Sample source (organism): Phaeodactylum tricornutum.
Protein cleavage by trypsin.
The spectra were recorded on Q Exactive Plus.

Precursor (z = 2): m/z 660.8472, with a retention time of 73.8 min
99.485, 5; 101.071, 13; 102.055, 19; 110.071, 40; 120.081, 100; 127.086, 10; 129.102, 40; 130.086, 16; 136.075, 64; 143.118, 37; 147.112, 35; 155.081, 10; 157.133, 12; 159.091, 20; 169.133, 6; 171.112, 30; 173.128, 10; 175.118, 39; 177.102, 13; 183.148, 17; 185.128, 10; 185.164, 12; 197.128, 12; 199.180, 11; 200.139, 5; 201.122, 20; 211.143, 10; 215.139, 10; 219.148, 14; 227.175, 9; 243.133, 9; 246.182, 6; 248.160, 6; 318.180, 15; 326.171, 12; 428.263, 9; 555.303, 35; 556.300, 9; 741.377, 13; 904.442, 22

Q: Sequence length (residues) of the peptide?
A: 10 residues in total.

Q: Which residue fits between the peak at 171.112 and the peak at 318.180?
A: With a residue mass of 147.068, phenylalanine (F) matches the gap of 147.068.

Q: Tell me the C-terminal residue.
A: Arginine [R].

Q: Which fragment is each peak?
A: 175.12: y1, 555.30: y4, 741.38: y5, 904.44: y6, 171.11: b2, 318.18: b3, 143.12: a2, 120.08: immonium F, 136.08: immonium Y, 159.09: immonium W

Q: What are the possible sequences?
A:
* AVFVYWPPWR 99%

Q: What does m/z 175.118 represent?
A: m/z 175.118, ion y1, the last residue (R), charge 1+.

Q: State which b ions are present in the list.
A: b2 and b3.

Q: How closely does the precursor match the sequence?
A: The deviation from the calculated m/z of 660.8480 is -1.3 ppm.